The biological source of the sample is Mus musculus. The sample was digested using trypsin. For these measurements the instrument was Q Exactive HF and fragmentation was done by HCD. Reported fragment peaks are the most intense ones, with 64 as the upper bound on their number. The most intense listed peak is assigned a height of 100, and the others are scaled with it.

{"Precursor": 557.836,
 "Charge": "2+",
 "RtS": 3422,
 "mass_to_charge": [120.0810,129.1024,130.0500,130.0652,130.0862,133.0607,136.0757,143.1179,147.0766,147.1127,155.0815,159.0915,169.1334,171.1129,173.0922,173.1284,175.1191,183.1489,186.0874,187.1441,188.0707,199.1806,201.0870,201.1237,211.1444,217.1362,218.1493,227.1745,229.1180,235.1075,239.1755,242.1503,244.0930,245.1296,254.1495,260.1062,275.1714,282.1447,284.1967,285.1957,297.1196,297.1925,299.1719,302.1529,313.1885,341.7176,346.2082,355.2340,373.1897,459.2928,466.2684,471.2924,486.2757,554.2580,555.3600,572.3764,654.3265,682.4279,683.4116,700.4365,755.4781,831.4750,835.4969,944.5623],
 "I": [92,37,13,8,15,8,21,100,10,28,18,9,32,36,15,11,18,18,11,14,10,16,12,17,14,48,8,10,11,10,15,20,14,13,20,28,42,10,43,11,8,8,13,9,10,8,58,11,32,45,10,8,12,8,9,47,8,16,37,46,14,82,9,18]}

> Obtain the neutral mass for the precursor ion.
From (m/z − 1.00728) × 2 we get 1113.657 Da.

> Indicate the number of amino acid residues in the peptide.
11 residues in total.

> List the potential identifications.
GLIMQLLAGAK (almost certain, 99%)

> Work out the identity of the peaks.
- 147.1127: y1 +K
- 218.1493: y2 +A
- 275.1714: y3 +G
- 346.2082: y4 +A
- 459.2928: y5 +L
- 572.3764: y6 +L
- 700.4365: y7 +Q
- 831.4750: y8 +M
- 944.5623: y9 +I
- 171.1129: b2 +GL
- 284.1967: b3 +I
- 129.1024: y1-H2O
- 130.0862: y1-NH3
- 201.1237: y2-NH3
- 683.4116: y7-NH3
- 143.1179: a2
- 199.1806: int. LI-CO
- 217.1362: int. IM-CO
- 227.1745: int. LI
- 242.1503: int. QL
- 245.1296: int. IM
- 260.1062: int. MQ
- 313.1885: int. LAGA
- 355.2340: int. QLL
- 373.1897: int. IMQ
- 486.2757: int. LIMQ

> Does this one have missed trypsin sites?
It has none.

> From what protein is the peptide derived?
Protein transport protein Sec61 subunit alpha isoform 2 (Sec61a2, Q9JLR1), residues 88 to 98; number of other genes with the same peptide: 1.

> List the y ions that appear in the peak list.
y1, y2, y3, y4, y5, y6, y7, y8 and y9.